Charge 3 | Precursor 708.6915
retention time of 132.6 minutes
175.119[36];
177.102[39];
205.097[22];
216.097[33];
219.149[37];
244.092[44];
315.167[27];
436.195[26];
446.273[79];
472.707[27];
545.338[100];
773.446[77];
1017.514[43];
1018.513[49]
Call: GFSQVFVDQVDEDIVAVTR [90%]
Chemical formula: C94H146N24O32
Cleavages seen: 6 of 18
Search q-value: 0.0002
Protein match: Glycogen debranching enzyme isoform X2 (agla, A0AC58H2E3)
Residues: 717-735
Taxon: Danio rerio
Stretches of unproven order: G1-F2, S3-V10, D11-E12, D13-I14, A16-T18
Peak assignments: 175.119 (y1); 177.102 (a2); 205.097 (b2); 216.097 (int(SQ)); 244.092 (int(DQ)); 315.167 (int(SQV)); 446.273 (y4); 545.338 (y5); 773.446 (y7); 1017.514 (y9); 1018.513 (y9 isotope)

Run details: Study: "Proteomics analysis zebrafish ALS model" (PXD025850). Material from Danio rerio was analysed. Proteomics of 6 day old zebrafish larvae comparing a stable C9orf72 knockdown line (C9-miR, synthetic miRNA) with wild-type siblings. The study asks how reduced C9orf72 function alters the larval proteome in an ALS/FTD model. Sample conditions: material: whole larvae; time: 6 days post fertilization. Proteolysis was carried out with trypsin. Acquisition was done on Q Exactive.